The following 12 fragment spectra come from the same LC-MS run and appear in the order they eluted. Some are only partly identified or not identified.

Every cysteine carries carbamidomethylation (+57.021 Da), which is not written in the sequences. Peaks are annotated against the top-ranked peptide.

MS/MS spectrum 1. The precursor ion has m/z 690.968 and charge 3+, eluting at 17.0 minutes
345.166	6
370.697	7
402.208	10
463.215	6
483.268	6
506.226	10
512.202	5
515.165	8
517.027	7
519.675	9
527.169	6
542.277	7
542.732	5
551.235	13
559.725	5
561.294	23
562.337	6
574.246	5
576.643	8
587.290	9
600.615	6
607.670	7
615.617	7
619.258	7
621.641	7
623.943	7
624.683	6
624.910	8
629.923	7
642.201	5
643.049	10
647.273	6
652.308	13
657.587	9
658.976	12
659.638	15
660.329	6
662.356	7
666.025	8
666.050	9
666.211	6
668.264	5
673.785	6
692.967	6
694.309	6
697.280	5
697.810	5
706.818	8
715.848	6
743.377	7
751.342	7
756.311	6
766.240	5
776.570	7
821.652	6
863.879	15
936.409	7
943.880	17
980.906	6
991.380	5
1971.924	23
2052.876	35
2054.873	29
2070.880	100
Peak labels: 506.226 y9²⁺, 542.277 b5-H3PO4, 561.294 y5, 574.246 b10²⁺, 662.356 y6, 706.818 b13-H3PO4²⁺, 863.879 y15²⁺, 943.880 y16²⁺, 2070.880 parent
Putative IDs:
* IACKS[Phospho]PPPESM[Oxidation]DTPTSTR [0.60]
* IACKSPPPES[Phospho]M[Oxidation]DTPTSTR [0.25]
The fragments leave the site open.

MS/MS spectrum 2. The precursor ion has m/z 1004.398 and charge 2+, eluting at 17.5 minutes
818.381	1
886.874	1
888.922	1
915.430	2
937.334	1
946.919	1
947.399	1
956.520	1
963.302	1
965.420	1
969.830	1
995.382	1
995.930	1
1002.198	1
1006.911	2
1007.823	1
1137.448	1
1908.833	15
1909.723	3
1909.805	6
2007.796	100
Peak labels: 818.381 y7, 995.382 parent-H2O²⁺, 2007.796 parent
Putative IDs:
* S[Phospho]RPTSEGS[Phospho]DIESTEPQK [0.15]
* S[Phospho]RPTS[Phospho]EGSDIESTEPQK [0.10]
* SRPTS[Phospho]EGS[Phospho]DIESTEPQK [0.05]
The fragments leave the site open.

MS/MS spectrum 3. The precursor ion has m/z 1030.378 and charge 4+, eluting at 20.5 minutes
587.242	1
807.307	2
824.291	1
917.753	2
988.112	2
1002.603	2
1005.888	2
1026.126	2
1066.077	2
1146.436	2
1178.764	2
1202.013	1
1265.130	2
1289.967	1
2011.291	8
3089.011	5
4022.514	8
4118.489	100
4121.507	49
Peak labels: 587.242 b6, 807.307 b8, 1005.888 parent-H3PO4⁴⁺, 1026.126 parent-NH3⁴⁺, 1289.967 b22²⁺, 4118.489 parent
Putative IDs:
* LGGDEDGYEEEEDENSRQS[Phospho]EDDDS[Phospho]ETEKPEADDPK [0.10]
* LGGDEDGYEEEEDENS[Phospho]RQSEDDDS[Phospho]ETEKPEADDPK [0.10]
* LGGDEDGYEEEEDENS[Phospho]RQS[Phospho]EDDDSETEKPEADDPK [0.10]
* LGGDEDGYEEEEDENSRQS[Phospho]EDDDSET[Phospho]EKPEADDPK [0.05]
The fragments leave the site open.

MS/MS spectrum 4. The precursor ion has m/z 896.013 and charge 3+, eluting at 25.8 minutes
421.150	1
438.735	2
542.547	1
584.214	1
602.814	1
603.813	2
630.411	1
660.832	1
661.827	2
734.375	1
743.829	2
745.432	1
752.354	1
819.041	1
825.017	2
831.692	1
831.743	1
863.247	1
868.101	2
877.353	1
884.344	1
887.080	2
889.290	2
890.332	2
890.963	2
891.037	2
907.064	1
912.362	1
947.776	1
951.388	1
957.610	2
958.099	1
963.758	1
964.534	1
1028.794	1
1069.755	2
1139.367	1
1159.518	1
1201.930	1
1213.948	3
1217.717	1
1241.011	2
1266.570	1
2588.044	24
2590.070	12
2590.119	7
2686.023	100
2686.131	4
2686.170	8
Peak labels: 630.411 y5, 863.247 b14²⁺, 890.332 parent-NH3³⁺, 1028.794 b17²⁺
Putative IDs:
* [Gln->pyro-Glu]-QNGS[Phospho]NDSDRYS[Phospho]DNEEDSKIELK [0.15]
* [Gln->pyro-Glu]-QNGSNDS[Phospho]DRYS[Phospho]DNEEDSKIELK [0.10]
* [Gln->pyro-Glu]-QNGS[Phospho]NDS[Phospho]DRYSDNEEDSKIELK [0.10]
* [Gln->pyro-Glu]-QNGSNDSDRY[Phospho]S[Phospho]DNEEDSKIELK [0.05]
The fragments leave the site open.

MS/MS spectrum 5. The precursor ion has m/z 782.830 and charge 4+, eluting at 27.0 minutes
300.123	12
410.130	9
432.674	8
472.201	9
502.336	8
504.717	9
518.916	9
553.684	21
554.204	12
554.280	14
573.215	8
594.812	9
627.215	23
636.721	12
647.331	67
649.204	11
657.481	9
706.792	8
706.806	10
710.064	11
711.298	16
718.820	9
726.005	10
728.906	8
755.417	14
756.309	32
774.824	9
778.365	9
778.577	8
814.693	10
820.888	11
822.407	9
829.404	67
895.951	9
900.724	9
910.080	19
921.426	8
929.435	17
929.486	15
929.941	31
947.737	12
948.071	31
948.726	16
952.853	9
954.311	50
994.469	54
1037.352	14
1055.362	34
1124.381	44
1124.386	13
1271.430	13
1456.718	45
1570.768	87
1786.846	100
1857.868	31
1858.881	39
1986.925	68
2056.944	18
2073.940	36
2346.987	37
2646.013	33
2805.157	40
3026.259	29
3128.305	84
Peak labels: 472.201 b5, 502.336 y4, 554.280 y9²⁺, 594.812 y10-H2O²⁺, 647.331 y11²⁺, 778.577 parent-NH3⁴⁺, 820.888 y14-NH3²⁺, 829.404 y14²⁺, 929.435 y16²⁺, 929.941 y16²⁺ isotope, 947.737 y25³⁺, 948.071 y25³⁺ isotope, 954.311 b9, 1037.352 b10-H2O, 1055.362 b10, 1124.381 b11-H2O, 1271.430 b12, 1456.718 y12, 1570.768 y13, 1786.846 y15, 1857.868 y16, 1858.881 y16 isotope, 1986.925 y17, 2056.944 y18-NH3, 2073.940 y18, 3128.305 parent
Putative IDs:
* GTEPST[Phospho]DGETSEAESNYSVSEHHDTILR [0.35]
* GTEPS[Phospho]TDGETSEAESNYSVSEHHDTILR [0.30]
* GT[Phospho]EPSTDGETSEAESNYSVSEHHDTILR [0.15]
The fragments leave the site open.

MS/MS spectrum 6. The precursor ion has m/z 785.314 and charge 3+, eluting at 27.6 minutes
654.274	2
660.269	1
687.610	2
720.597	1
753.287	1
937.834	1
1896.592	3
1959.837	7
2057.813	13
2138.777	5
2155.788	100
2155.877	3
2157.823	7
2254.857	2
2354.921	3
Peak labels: 2057.813 y18-H3PO4, 2138.777 y18-NH3, 2155.788 y18, 2254.857 y19
Putative IDs:
* VVPGQFDDADSS[Phospho]DS[Phospho]ENRDLK [0.20]
* VVPGQFDDADS[Phospho]SDS[Phospho]ENRDLK [0.20]
* VVPGQFDDADS[Phospho]S[Phospho]DSENRDLK [0.20]
The fragments leave the site open.

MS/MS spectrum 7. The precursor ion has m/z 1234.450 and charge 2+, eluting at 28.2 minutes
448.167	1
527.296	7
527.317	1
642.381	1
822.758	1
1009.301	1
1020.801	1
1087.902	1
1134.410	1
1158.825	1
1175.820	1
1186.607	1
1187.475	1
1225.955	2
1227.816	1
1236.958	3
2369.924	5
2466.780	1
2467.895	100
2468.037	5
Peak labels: 527.296 y5, 1225.955 parent-NH3²⁺, 2467.895 parent
Putative IDs:
* S[Phospho]NCLGTDEDSQDSS[Phospho]DGIPSAPR [0.10]
* S[Phospho]NCLGTDEDSQDS[Phospho]SDGIPSAPR [0.10]
* S[Phospho]NCLGTDEDS[Phospho]QDSSDGIPSAPR [0.05]
* SNCLGTDEDS[Phospho]QDSS[Phospho]DGIPSAPR [0.05]
The fragments leave the site open.

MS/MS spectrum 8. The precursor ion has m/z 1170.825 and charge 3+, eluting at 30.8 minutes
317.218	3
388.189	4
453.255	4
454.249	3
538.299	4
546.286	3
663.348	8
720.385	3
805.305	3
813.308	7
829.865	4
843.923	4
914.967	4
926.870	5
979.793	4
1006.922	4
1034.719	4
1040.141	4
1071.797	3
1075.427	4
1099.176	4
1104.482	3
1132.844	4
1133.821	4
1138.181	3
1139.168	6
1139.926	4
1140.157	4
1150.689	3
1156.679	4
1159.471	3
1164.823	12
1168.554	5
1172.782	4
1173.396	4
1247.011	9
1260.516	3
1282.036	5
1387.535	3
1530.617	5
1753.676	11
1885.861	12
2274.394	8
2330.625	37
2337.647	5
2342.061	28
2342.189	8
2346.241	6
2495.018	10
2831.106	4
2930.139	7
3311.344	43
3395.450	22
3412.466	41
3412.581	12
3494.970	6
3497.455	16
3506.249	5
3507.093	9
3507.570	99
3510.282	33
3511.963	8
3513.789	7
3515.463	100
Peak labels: 453.255 b5, 663.348 b8-NH3, 813.308 y14²⁺, 829.865 b17²⁺, 926.870 y17²⁺, 1075.427 y9, 1138.181 parent-H3PO4³⁺, 1164.823 parent-H2O³⁺, 1247.011 y22²⁺, 1387.535 y25²⁺, 1753.676 y16, 1885.861 b20, 2831.106 y26, 2930.139 y27, 3311.344 y32
Putative IDs:
* QAPGVGAVGGGS[Phospho]PEREEVGAGYNSEDEY[Phospho]EAAAAR [0.60]
* QAPGVGAVGGGS[Phospho]PEREEVGAGYNS[Phospho]EDEYEAAAAR [0.15]
* QAPGVGAVGGGS[Phospho]PEREEVGAGY[Phospho]NSEDEYEAAAAR [0.10]
The fragments leave the site open.

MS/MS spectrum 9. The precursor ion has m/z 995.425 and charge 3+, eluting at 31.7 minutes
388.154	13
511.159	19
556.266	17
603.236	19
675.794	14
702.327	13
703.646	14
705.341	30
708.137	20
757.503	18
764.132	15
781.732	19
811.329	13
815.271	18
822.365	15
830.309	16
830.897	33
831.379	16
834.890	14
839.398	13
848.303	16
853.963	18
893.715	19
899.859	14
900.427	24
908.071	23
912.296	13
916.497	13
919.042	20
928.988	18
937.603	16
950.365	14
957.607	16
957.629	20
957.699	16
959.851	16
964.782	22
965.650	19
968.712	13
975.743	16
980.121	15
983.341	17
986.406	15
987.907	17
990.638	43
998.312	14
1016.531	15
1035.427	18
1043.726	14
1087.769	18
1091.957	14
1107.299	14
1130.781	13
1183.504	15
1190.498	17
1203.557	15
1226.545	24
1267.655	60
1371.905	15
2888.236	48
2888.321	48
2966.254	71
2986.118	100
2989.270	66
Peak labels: 702.327 b5, 705.341 y6, 822.365 y15-NH3²⁺, 830.897 y15²⁺, 900.427 b7, 986.406 b17-H3PO4²⁺, 1016.531 y9, 1226.545 b10-H3PO4, 1267.655 y12
Putative IDs:
* WEETRTPES[Phospho]QPDT[Phospho]PPGTPLVSQDEK [0.60]
* WEETRT[Phospho]PESQPDT[Phospho]PPGTPLVSQDEK [0.25]
The fragments leave the site open.

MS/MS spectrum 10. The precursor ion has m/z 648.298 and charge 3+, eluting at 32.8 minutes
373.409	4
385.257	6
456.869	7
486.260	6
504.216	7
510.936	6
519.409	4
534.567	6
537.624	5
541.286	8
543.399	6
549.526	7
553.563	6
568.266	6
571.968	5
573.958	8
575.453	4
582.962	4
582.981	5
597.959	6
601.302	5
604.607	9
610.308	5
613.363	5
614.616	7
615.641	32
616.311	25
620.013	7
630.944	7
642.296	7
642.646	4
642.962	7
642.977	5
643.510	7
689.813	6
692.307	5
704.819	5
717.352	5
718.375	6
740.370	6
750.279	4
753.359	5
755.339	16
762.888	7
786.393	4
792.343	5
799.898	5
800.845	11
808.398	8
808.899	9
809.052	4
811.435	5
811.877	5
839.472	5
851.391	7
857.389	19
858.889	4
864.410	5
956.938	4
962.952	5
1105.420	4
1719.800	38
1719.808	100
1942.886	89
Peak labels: 385.257 y3, 504.216 b9-H3PO4²⁺, 613.363 y5, 614.616 y15³⁺, 615.641 parent-H3PO4³⁺, 642.296 parent-H2O³⁺, 717.352 y12²⁺, 792.343 y13-NH3²⁺, 800.845 y13²⁺, 808.398 y14-H3PO4²⁺, 808.899 y14-H3PO4²⁺ isotope, 851.391 b7, 857.389 y14²⁺, 1105.420 b9, 1942.886 parent
Putative IDs:
* TQLS[Phospho]QGRSS[Phospho]PQLDPLR [0.70]
* TQLS[Phospho]QGRS[Phospho]SPQLDPLR [0.15]
The fragments leave the site open.

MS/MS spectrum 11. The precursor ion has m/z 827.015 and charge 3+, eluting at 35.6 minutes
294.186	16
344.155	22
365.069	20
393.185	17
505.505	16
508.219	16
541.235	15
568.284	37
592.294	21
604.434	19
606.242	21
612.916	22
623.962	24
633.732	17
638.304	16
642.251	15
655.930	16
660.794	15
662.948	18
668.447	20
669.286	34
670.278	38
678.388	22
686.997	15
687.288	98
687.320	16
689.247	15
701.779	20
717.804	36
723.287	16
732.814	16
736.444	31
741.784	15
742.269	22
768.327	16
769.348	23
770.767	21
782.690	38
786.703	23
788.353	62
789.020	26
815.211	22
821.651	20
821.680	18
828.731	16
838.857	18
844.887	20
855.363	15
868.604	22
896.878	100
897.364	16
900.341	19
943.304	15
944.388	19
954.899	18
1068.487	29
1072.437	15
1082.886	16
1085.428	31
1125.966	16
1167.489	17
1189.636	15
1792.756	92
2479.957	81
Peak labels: 294.186 y2, 541.235 b5-NH3, 568.284 y10-H3PO4²⁺, 660.794 y11²⁺, 669.286 b6-H2O, 670.278 b6-NH3, 687.288 b6, 732.814 y13²⁺, 768.327 y14²⁺, 896.878 y16²⁺, 944.388 b8, 1072.437 b10, 1125.966 y20²⁺, 1792.756 y16
Putative IDs:
* VEQNSEPCAGSSSES[Phospho]DLQTVFK [0.55]
* VEQNSEPCAGSSSESDLQT[Phospho]VFK [0.20]
* VEQNSEPCAGSSS[Phospho]ESDLQTVFK [0.15]
The fragments leave the site open.

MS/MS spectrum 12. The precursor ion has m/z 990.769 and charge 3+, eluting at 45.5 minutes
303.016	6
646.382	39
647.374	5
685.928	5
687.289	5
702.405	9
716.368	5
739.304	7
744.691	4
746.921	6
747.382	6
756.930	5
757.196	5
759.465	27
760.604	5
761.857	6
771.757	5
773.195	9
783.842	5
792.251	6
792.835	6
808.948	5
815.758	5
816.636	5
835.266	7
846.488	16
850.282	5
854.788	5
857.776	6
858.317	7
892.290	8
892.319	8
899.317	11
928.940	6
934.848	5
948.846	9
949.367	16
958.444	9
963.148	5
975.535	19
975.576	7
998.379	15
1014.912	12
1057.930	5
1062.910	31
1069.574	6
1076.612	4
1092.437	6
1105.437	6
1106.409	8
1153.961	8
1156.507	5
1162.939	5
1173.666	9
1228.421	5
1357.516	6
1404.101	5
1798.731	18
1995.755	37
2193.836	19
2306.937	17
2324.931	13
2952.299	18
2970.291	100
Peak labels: 646.382 y6, 759.465 y7, 846.488 y8, 899.317 b14²⁺, 948.846 b15²⁺, 975.535 y9, 998.379 b16²⁺, 1062.910 b17²⁺, 1106.409 b18²⁺, 1153.961 b19-H2O²⁺, 1173.666 y11, 1404.101 b24-NH3²⁺, 1798.731 b15-H3PO4, 1995.755 b16, 2193.836 b18-H2O, 2306.937 b19-H2O, 2324.931 b19, 2970.291 parent
Putative IDs:
* T[Phospho]LFEDRDS[Phospho]DSQDEVVVESLPTTSIK [0.45]
* T[Phospho]LFEDRDSDS[Phospho]QDEVVVESLPTTSIK [0.30]
* TLFEDRDS[Phospho]DS[Phospho]QDEVVVESLPTTSIK [0.15]
The fragments leave the site open.

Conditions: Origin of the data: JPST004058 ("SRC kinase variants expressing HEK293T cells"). organism=Homo sapiens. Lysate digested with EasyPep Mini kit; phosphopeptides enriched with High-Select TiO2 kit; LC-MS/MS. Experimental condition: strain: HEK293T; material: cell lysate; extract: TiO2 phosphopeptide enrichment; genotype: GFP only (control). Digestion of the proteins employed trypsin.